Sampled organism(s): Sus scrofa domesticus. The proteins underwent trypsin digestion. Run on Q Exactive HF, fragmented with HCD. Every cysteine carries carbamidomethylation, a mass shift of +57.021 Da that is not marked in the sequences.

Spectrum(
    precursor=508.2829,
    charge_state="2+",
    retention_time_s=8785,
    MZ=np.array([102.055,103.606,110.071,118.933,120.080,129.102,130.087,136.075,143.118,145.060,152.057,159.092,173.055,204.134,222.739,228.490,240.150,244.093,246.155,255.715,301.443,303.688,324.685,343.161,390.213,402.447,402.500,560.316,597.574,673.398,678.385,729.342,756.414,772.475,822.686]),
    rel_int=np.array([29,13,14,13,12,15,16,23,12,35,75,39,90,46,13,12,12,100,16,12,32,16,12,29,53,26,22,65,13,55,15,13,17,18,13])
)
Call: (carb)-EAVLGLWGK 0.90
PTMs: carbamylation on the N-terminus | Measured neutral mass: 1014.551 Da
Annotated peaks:
204.134: y2 +GK
390.213: y3 +W
560.316: y5 +GL
673.398: y6 +L
772.475: y7 +V
173.055: b1 +(carb)-E
244.093: b2 +A
343.161: b3 +V
129.102: y1-18
130.087: y1-17
145.060: a1
102.055: immonium E
159.092: immonium W